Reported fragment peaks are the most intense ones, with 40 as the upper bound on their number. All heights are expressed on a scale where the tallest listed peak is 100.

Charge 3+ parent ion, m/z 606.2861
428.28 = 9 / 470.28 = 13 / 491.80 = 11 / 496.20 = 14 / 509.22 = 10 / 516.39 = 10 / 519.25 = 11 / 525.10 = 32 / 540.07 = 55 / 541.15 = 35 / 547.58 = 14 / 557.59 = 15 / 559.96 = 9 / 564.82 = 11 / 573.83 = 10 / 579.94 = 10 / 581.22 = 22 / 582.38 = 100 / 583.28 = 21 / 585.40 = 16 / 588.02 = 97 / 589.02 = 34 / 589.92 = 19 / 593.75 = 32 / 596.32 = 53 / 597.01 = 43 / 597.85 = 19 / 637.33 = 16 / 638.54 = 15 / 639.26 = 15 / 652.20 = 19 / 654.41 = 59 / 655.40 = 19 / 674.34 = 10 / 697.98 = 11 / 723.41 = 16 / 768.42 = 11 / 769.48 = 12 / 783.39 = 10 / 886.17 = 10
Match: LNLEAINYM(+31.99)AADGDFK
Confidence: probable
PTMs: dioxidation on M9
Chemical formula: C79H121N19O28S
Theoretical neutral mass: 1815.8349 Da
Precursor mass error: +0.9 ppm
Matched intensity: 34%
Bond coverage: 7 of 15
Protein: Galectin-1 (LGALS1, P09382)
Protein's organism: Homo sapiens
Precursor neutral mass: 1815.836 Da
Order taken from the database: L1-E4, A5-I6, D12-K16
Matched peaks:
582.38	y10 2+
654.41	b6
525.10	y9 2+
581.22	y5
655.40	b6 isotope
652.20	y6
637.33	b6-NH3
723.41	y7
470.28	b4
768.42	b7
886.17	y8
674.34	y12 2+

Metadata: Experimental condition: organism: Homo sapiens; material: carotid artery tissue extracellular vesicles. Proteolysis: trypsin. Peptides were fragmented with CID and the spectra were recorded on Orbitrap Fusion Lumos. MS2 resolution: low (0.5 m/z tolerance).